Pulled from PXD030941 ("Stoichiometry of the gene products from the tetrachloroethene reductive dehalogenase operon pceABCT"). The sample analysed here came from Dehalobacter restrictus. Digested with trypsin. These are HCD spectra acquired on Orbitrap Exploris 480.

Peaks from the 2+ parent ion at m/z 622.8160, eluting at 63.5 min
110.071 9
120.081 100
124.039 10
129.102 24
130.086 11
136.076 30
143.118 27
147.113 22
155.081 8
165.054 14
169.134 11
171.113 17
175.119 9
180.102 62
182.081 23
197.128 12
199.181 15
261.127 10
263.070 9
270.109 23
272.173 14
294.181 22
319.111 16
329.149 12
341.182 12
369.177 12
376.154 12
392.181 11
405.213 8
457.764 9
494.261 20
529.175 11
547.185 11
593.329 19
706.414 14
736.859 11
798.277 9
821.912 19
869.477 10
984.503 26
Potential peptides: {"LM[Oxidation]DYIVAEFK": "very high"}
Modifications: oxidation on M2; Elemental formula: C58H89N11O17S; Error: +1.3 ppm; Share of listed intensity explained: 56%; Bond coverage: 7 of 9; Source protein: Chaperone protein DnaK (dnaK, A0A857DFR9); Neutral mass: 1243.617 Da
Matched peaks: y1+ (147.11), y2+ (294.18), y4+ (494.26), y5+ (593.33), y6+ (706.41), y7+ (869.48), y8+ (984.50), b2+ (261.13), b3+ (376.15), y1-H2O+ (129.10), y1-NH3+ (130.09), y3-H2O+ (405.21), b2-CH4SO+ (197.13), internal VA-CO (143.12), internal VA (171.11), internal M[Oxidation]D (263.07), internal DYI (392.18), F immonium (120.08), Y immonium (136.08)